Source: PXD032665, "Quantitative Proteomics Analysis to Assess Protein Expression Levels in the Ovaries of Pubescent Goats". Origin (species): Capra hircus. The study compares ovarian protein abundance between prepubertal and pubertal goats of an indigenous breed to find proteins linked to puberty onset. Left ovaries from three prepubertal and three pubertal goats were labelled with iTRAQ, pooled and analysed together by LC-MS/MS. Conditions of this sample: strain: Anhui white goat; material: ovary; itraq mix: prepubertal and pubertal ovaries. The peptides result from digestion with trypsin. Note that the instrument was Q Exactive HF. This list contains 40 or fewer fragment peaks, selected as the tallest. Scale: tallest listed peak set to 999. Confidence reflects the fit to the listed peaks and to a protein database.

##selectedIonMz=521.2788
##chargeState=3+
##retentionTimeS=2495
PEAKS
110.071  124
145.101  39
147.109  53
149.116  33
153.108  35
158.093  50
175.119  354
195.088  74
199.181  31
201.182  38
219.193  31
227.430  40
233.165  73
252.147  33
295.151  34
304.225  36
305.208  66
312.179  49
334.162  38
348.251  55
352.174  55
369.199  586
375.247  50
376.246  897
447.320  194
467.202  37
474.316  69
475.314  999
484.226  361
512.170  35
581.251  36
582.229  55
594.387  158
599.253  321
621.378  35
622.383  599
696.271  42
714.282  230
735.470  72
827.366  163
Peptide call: (+304.21)-AVFILDN(+0.98)DGHR (prob. 0.99)
Elemental formula: C62[13C]7H108N19[15N]O21; Calculated mass: 1560.8203 Da; Bonds covered: 10 of 10; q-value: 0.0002; Precursor neutral mass: 1560.815 Da; Order not fixed by the main ion series: none
Annotation:
110.07 → H immonium
158.09 → y1-NH3
175.12 → y1
195.09 → int(GH)
295.15 → y2-NH3
312.18 → y2
348.25 → a1
352.17 → y3-NH3
369.20 → y3
376.25 → b1
447.32 → a2
467.20 → y4-NH3
475.31 → b2
484.23 → y4
581.25 → y5-H2O
582.23 → y5-NH3
594.39 → a3
599.25 → y5
622.38 → b3
696.27 → y6-H2O
714.28 → y6
735.47 → b4
827.37 → y7